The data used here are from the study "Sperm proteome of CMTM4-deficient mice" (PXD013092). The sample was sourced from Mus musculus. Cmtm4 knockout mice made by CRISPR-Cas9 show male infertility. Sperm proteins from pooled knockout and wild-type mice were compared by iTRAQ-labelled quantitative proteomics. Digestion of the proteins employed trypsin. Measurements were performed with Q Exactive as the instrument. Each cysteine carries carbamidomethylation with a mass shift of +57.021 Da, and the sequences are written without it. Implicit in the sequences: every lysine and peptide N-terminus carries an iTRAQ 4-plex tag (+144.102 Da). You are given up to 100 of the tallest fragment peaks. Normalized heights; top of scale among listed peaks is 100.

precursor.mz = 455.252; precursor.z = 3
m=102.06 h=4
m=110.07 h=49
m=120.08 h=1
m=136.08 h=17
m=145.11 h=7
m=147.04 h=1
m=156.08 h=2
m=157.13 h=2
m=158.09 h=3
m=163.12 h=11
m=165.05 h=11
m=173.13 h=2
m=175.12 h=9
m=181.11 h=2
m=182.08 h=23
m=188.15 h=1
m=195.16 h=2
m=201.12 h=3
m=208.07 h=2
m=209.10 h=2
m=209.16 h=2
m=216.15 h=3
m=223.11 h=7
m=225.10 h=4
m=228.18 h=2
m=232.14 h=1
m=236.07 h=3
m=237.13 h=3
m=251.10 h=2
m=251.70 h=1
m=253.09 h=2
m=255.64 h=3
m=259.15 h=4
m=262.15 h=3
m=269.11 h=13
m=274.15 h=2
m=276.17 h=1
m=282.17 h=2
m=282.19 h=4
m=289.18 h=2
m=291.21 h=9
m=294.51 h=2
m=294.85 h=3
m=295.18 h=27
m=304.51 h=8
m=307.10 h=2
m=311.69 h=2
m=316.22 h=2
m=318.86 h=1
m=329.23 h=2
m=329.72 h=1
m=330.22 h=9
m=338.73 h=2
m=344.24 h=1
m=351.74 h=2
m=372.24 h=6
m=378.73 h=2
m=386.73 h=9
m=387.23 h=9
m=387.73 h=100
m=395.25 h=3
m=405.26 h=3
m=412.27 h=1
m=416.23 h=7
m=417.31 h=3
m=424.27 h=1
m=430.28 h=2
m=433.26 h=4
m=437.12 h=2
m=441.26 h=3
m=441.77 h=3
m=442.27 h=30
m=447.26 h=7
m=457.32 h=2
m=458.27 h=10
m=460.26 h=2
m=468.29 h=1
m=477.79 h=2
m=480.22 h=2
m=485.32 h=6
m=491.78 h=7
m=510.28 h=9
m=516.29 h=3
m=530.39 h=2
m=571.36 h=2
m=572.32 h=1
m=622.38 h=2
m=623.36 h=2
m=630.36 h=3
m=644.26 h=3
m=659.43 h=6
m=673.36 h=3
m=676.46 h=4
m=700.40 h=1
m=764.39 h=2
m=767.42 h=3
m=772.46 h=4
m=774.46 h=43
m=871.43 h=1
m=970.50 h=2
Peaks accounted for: 102.06 immonium E, 110.07 immonium H, 136.08 immonium Y, 145.11 whole tag, 173.13 internal IS-CO, 181.11 internal HA-CO, 182.08 y1, 201.12 internal IS, 209.10 internal HA, 209.16 b1^2, 225.10 internal DH-CO, 251.10 y2-H2O, 253.09 internal DH, 269.11 y2, 330.22 b3^2, 378.73 b4-H2O^2, 387.73 b4^2, 417.31 b1, 447.26 b5-H2O^2, 491.78 b6^2, 530.39 b2, 659.43 b3, 774.46 b4
Likeliest peptide: KIEDHAISY
Assignment confidence: very strong
Mods: only the fixed ones
Molecular formula: C56[13C]6H98N14[15N]2O18
Monoisotopic mass: 1362.7387 Da
Bonds covered: 7 of 8
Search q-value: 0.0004
Source protein: CUB and zona pellucida-like domain-containing protein 1 (Cuzd1, P70412)
Measured neutral mass: 1362.734 Da
Stretches of unproven order: H5-A6